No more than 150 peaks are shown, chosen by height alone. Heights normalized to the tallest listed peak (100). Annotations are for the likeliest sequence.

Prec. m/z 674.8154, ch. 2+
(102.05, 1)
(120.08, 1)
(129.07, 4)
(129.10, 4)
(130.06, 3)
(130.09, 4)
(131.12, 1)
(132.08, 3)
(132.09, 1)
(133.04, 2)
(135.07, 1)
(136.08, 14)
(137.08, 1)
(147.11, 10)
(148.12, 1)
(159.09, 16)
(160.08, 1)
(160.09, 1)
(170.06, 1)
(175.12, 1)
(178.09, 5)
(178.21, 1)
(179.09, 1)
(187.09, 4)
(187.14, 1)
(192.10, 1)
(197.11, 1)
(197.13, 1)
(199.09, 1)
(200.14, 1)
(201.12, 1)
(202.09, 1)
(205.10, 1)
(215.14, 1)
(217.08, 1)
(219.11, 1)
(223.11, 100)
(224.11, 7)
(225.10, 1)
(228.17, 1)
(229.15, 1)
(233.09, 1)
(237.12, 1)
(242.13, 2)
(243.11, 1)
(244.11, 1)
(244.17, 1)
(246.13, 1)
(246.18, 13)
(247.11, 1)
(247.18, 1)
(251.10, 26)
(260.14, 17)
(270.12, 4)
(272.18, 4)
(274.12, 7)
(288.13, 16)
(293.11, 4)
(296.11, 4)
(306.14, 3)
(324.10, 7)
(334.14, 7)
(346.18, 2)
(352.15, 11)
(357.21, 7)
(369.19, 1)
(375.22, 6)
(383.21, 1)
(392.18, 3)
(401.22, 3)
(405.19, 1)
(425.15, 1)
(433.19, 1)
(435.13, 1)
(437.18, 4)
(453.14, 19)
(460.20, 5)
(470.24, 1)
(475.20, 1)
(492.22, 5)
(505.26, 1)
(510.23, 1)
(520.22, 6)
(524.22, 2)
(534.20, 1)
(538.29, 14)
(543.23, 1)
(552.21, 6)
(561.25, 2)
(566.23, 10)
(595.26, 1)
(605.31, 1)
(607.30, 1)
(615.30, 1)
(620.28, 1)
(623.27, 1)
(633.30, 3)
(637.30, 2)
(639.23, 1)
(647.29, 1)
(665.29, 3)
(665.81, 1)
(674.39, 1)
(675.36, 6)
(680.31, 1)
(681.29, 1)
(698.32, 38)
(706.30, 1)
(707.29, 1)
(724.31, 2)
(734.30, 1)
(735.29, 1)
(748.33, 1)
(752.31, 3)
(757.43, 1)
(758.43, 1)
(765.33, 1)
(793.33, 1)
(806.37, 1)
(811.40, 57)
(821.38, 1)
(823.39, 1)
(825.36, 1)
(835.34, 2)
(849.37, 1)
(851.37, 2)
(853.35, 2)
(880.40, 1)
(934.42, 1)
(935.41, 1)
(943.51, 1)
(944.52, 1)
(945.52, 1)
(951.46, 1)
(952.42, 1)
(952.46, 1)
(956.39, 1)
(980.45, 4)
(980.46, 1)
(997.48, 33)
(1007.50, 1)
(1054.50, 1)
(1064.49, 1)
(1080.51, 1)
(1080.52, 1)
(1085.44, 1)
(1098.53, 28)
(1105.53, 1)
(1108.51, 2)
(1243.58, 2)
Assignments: 147.11 y1 +K, 246.18 y2 +V, 375.22 y3 +E, 538.29 y4 +Y, 698.32 y5 +C[+57.0215], 811.40 y6 +L, 997.48 y7 +W, 1098.53 y8 +T, 251.10 b2 +SY, 352.15 b3 +T, 129.10 y1-H2O, 130.09 y1-NH3, 228.17 y2-H2O, 229.15 y2-NH3, 357.21 y3-H2O, 680.31 y5-H2O, 681.29 y5-NH3, 980.45 y7-NH3, 1080.52 y8-H2O, 1243.58 y9-H2O, 233.09 b2-H2O, 334.14 b3-H2O, 520.22 b4-H2O, 633.30 b5-H2O, 793.33 b6-H2O, 956.39 b7-H2O, 1085.44 b8-H2O, 223.11 a2, 665.81 p-H2O^2+, 246.13 int(LC[+57.0215]-CO), 260.14 int(TW-CO), 270.12 int(TW-H2O), 274.12 int(LC[+57.0215]), 288.13 int(TW), 293.11 int(YE), 296.11 int(C[+57.0215]Y-CO), 324.10 int(C[+57.0215]Y), 383.21 int(TWL-H2O), 392.18 int(YEV), 401.22 int(TWL), 435.13 int(C[+57.0215]YE-H2O), 437.18 int(LC[+57.0215]Y), 453.14 int(C[+57.0215]YE), 460.20 int(WLC[+57.0215]), 552.21 int(C[+57.0215]YEV), 561.25 int(TWLC[+57.0215]), 566.23 int(LC[+57.0215]YE), 623.27 int(WLC[+57.0215]Y), 102.05 Imm-E, 133.04 Imm-C(cam), 136.08 Imm-Y, 159.09 Imm-W, 137.08 Imm-Y iso1, 148.12 y1 iso1, 160.09 Imm-W iso1, 224.11 a2 iso1, 247.18 y2 iso1
First choice: SYTWLC[+57.0215]YEVK
Estimated confidence: 0.99
Mods: carbamidomethylation on C6 | Theoretical neutral mass: 1347.6169 Da | Precursor error: -0.5 ppm | Matched intensity: 83% | Bonds covered: 8 of 9 | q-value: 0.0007 | Observed mass: 1347.616 Da

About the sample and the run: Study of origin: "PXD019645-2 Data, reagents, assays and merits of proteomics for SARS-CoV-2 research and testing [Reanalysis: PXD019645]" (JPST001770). Protease used: trypsin. Mass spectrometer used: Orbitrap Fusion Lumos.